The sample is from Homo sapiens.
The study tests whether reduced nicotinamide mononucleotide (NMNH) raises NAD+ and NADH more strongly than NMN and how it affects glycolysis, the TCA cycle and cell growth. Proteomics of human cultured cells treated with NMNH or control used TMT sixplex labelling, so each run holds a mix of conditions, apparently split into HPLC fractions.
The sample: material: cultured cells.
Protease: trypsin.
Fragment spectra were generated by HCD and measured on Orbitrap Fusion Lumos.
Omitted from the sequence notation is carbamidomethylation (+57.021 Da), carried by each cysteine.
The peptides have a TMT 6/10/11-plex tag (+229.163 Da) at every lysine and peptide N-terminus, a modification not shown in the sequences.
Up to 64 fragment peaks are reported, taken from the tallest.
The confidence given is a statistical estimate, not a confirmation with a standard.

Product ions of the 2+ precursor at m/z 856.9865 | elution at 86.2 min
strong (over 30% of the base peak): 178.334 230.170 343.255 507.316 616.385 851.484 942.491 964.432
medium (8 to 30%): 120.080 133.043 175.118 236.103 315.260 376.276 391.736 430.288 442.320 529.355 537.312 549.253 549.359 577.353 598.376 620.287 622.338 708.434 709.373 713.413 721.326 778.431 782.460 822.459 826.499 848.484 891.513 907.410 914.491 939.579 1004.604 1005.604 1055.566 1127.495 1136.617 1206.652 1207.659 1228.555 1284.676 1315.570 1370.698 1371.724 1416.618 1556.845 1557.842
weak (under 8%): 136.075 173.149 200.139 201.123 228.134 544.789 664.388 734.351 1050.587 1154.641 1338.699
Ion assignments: 376.276 (y1) | 507.316 (y2) | 622.338 (y3) | 709.373 (y4) | 822.459 (y5) | 1136.617 (y8) | 343.255 (b1) | 430.288 (b2) | 577.353 (b3) | 664.388 (b4) | 778.431 (b5) | 891.513 (b6) | 1004.604 (b7) | 1206.652 (b9) | 315.260 (a1) | 549.359 (a3) | 848.484 (p-NH3^2) | 120.080 (imm(F)) | 230.170 (whole tag) | 1005.604 (b7 isotope) | 1207.659 (b9 isotope)
Likeliest peptide: ISFSNIISDMK
Estimated probability: 99%
Mods: only the fixed ones
Elemental formula: C71[13C]8H131N15[15N]2O22S
Monoisotopic mass: 1711.9584 Da
Precursor mass error: +0.0 ppm
Intensity explained: 41%
Cleavages seen: 10 of 10
Residues the ladder does not order: none